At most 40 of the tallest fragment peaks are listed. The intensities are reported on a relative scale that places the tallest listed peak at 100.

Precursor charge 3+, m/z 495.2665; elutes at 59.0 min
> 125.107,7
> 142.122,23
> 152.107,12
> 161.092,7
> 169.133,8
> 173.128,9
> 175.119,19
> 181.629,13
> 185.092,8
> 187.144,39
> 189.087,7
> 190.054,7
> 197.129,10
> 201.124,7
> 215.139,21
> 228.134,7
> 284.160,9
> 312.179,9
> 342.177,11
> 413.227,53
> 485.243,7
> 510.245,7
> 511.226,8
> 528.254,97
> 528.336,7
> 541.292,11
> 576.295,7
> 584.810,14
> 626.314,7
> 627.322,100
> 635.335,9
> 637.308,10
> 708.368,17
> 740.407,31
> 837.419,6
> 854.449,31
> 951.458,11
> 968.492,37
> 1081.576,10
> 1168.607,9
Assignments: int. TS-CO = 161.09, int. SL-CO = 173.13, y1 = 175.12, a2 = 187.14, int. TS = 189.09, b2-H2O = 197.13, int. SL = 201.12, b2 = 215.14, int. LN = 228.13, y2 = 312.18, int. LNN = 342.18, y3 = 413.23, y4-H2O = 510.25, y4-NH3 = 511.23, y4 = 528.25, y9 2+ = 541.29, y10-NH3 2+ = 576.30, y10 2+ = 584.81, y5 = 627.32, y11 2+ = 635.34, y6 = 740.41, y7-NH3 = 837.42, y7 = 854.45, y8-NH3 = 951.46, y8 = 968.49, y9 = 1081.58, y10 = 1168.61
Peptide call: LTTSLNNLVDTHR
P(correct): 99%
Modified residues: none
Theoretical neutral mass: 1482.7791 Da
Precursor mass error: -0.9 ppm
Share of listed intensity explained: 81%
Backbone bonds with an ion: 11 of 12
Precursor neutral mass: 1482.778 Da
Stretches of unproven order: L1-T2

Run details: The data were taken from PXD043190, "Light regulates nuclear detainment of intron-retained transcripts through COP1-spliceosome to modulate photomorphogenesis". Material from Arabidopsis thaliana was analysed. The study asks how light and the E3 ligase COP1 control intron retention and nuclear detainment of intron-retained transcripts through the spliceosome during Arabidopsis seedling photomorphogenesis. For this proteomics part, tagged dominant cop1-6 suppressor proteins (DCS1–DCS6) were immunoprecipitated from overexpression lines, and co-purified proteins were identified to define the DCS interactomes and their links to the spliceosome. Recorded for this sample: genotype: DCS3 overexpression (HA tag); treatment: immunoprecipitation bait DCS3 (HA tag). Digested with trypsin. For these measurements the instrument was Orbitrap Fusion and fragmentation was done by HCD.